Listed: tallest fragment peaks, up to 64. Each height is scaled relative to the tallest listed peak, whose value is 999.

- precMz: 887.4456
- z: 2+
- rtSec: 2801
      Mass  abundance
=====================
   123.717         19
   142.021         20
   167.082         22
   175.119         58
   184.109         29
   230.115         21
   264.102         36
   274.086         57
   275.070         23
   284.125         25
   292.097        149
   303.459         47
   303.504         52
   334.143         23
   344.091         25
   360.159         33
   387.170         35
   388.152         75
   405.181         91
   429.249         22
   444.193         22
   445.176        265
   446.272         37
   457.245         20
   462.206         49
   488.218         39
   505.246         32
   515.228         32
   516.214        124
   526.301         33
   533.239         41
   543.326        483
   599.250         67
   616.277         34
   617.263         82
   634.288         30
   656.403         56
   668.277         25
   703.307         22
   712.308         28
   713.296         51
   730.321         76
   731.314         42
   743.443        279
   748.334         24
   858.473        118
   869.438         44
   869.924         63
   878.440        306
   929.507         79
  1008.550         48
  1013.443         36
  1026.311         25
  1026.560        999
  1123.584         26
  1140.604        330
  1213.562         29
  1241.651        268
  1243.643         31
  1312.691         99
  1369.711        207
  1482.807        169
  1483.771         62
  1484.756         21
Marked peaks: 175.119 y(1), 230.115 internal-GAT, 264.102 a(2), 274.086 b(2)-H2O, 275.070 b(2)-NH3, 284.125 internal-PAD, 292.097 b(2), 334.143 internal-M(diox)LG, 387.170 b(3)-H2O, 388.152 b(3)-NH3, 405.181 b(3), 429.249 y(4)-NH3, 444.193 b(4)-H2O, 445.176 b(4)-NH3, 446.272 y(4), 462.206 b(4), 505.246 a(5), 515.228 b(5)-H2O, 516.214 b(5)-NH3, 526.301 y(5)-NH3, 533.239 b(5), 543.326 y(5), 616.277 b(6)-H2O, 617.263 b(6)-NH3, 634.288 b(6), 730.321 b(7)-H2O, 743.443 y(7), 748.334 b(7), 858.473 y(8), 878.440 precursor-H2O++, 929.507 y(9), 1008.550 y(10)-H2O, 1013.443 b(10)-H2O, 1026.560 y(10), 1123.584 y(11)-NH3, 1140.604 y(11), 1213.562 b(12)-H2O, 1241.651 y(12), 1312.691 y(13), 1369.711 y(14), 1482.807 y(15)
Sequence: QM(diox)LGATNPADSLPGTIR, very likely, 90%
Mass error: +2.2 ppm; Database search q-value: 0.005; Protein: Nucleoside diphosphate kinase (awd, P08879); Precursor neutral mass: 1772.877 Da

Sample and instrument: The sample derives from Drosophila melanogaster. The sample: material: cultured cells; medium: Schneider's Drosophila medium; time: 48 h. Cleavage enzyme: trypsin. Instrument: Q Exactive HF, HCD.